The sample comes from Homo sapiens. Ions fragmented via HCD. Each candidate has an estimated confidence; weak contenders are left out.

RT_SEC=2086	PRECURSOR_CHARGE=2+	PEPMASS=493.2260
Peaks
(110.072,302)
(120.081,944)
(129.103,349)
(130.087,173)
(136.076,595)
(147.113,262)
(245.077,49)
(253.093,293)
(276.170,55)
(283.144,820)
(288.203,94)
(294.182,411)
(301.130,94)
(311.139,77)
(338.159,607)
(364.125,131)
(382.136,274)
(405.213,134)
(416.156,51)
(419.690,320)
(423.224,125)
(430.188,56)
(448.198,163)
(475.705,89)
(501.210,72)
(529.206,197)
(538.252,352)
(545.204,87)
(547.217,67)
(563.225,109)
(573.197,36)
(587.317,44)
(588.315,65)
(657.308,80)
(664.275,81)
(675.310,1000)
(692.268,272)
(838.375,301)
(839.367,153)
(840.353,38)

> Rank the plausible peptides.
1) FYHDEFK 99%

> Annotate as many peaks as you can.
m/z 147.113: y1
m/z 294.182: y2
m/z 423.224: y3
m/z 538.252: y4
m/z 675.310: y5
m/z 338.159: y5^2
m/z 838.375: y6
m/z 419.690: y6^2
m/z 311.139: b2
m/z 448.198: b3
m/z 563.225: b4
m/z 692.268: b5
m/z 129.103: y1-18
m/z 130.087: y1-17
m/z 276.170: y2-18
m/z 405.213: y3-18
m/z 430.188: b3-18
m/z 283.144: a2
m/z 664.275: a5
m/z 245.077: int. DE
m/z 253.093: int. HD
m/z 301.130: int. YH
m/z 364.125: int. HDE-18
m/z 382.136: int. HDE
m/z 416.156: int. YHD
m/z 529.206: int. HDEF
m/z 545.204: int. YHDE
m/z 110.072: imm. H
m/z 120.081: imm. F
m/z 136.076: imm. Y

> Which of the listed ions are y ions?
y1, y2, y3, y4, y5 and y6.